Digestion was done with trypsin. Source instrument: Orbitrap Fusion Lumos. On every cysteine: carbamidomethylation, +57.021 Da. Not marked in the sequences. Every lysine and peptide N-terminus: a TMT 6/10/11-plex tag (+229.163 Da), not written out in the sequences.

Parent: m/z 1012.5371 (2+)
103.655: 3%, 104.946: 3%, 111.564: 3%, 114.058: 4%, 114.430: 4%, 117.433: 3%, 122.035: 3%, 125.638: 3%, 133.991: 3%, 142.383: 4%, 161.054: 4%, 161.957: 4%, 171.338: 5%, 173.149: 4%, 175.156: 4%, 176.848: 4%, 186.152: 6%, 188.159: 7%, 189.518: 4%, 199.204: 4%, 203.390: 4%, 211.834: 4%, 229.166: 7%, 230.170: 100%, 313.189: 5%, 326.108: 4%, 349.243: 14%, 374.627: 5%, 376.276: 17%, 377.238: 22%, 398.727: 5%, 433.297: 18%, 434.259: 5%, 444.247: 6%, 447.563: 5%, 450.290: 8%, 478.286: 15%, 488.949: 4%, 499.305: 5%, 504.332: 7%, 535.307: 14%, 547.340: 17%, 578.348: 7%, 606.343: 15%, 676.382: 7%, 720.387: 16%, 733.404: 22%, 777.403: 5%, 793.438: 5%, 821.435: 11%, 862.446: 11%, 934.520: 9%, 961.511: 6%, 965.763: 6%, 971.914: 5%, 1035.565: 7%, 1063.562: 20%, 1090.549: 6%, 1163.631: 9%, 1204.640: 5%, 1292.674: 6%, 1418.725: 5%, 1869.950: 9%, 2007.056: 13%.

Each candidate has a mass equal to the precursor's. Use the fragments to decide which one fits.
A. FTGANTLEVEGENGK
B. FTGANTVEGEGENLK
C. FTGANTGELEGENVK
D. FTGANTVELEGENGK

Answer A: FTGANTLEVEGENGK. b and y ions matched to peaks: 17 for A, 8 for B, 8 for C and 13 for D.

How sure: high
Explained peaks: whole tag 230.170; a1 349.243; y1 376.276; b1 377.238; y2 433.297; a2 450.290; b2 478.286; b3 535.307; y3 547.340; a4 578.348; b4 606.343; y4 676.382; b5 720.387; y5 733.404; a6 793.438; b6 821.435; y6 862.446; b7 934.520; y7 961.511; a8 1035.565; b8 1063.562; y8 1090.549; y11 1418.725